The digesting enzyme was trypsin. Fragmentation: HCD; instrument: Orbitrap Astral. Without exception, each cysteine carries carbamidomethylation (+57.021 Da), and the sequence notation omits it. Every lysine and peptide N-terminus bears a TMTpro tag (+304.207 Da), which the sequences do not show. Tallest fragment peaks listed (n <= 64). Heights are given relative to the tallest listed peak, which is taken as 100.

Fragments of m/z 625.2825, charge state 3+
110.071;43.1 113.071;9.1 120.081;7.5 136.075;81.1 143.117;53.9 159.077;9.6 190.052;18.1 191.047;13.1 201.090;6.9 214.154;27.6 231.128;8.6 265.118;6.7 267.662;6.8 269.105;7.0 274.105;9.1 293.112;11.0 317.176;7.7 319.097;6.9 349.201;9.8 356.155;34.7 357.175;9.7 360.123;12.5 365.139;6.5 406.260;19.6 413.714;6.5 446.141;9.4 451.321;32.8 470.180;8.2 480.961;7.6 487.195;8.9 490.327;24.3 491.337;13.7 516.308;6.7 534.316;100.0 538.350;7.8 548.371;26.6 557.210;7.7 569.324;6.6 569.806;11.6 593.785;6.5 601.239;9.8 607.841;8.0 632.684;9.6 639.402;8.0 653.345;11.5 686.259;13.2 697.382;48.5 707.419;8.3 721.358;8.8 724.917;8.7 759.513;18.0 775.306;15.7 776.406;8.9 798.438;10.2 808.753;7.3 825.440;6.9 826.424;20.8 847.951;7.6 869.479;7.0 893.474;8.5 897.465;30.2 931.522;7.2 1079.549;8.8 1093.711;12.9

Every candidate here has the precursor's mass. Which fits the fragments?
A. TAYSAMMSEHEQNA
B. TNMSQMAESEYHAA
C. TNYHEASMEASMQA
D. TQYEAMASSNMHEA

Answer: D (TQYEAMASSNMHEA). Matches (b and y ions) = 2 for A, 1 for B, 1 for C and 9 for D.

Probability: 0.99
Annotation: 356.155 y3 | 487.195 y4 | 601.239 y5 | 775.306 y7 | 406.260 b1 | 534.316 b2 | 697.382 b3 | 826.424 b4 | 897.465 b5 | 201.090 y2-18 | 516.308 b2-18 | 159.077 internal AS | 265.118 internal YE-28 | 269.105 internal MH | 293.112 internal YE | 470.180 internal SNMH | 110.071 imm H | 136.075 imm Y